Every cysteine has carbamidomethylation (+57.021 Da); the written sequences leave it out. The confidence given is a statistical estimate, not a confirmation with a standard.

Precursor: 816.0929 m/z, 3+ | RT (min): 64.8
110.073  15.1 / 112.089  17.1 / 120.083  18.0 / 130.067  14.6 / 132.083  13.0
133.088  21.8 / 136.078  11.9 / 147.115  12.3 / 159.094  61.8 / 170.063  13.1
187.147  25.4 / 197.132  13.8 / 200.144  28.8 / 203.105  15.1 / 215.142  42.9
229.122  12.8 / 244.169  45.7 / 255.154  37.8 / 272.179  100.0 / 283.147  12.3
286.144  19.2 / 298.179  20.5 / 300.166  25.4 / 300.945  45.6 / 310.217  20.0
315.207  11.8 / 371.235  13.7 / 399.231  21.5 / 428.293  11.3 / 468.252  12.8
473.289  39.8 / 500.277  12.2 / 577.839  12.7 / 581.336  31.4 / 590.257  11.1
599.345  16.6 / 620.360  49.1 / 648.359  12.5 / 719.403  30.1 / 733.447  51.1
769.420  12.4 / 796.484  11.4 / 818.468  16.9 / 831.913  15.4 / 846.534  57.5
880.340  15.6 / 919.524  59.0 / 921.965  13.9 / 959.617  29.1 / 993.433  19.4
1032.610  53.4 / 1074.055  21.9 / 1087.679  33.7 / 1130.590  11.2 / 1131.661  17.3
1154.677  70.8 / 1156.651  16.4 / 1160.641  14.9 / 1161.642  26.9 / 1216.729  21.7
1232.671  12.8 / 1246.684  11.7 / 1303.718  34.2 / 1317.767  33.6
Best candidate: WLDEYFMGHIPTMGQLVLAPK
Certainty: 90%
Runners-up: none close
Molecular formula: C115H172N26O29S2 | Monoisotopic mass: 2445.2225 Da | Bond coverage: 8 of 20 | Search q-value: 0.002 | Neutral mass: 2445.257 Da
Interpreted peaks:
272.179	a2
1154.677	y11
159.094	Imm-W
244.169	y2
1074.055	y19++
298.179	y3-NH3
120.083	Imm-F
110.073	Imm-H
577.839	y11++
147.115	y1
136.078	Imm-Y
315.207	y3
428.293	y4
1130.590	y20++
590.257	b9++
Probably co-isolated: TTITEQLLLFGGAIR/2 at m/z 816.98, with b2 203.105, y5 473.289, y6 620.360, y7 733.447, y8 846.534, y9 959.617, y10 1087.679, y11 1216.729, y12 1317.767

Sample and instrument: Conditions of this sample: material: bacterial cells; medium: meat simulation medium; time: exponential growth phase. The digesting enzyme was trypsin. The spectra come from Q Exactive HF-X, and fragmentation was by HCD.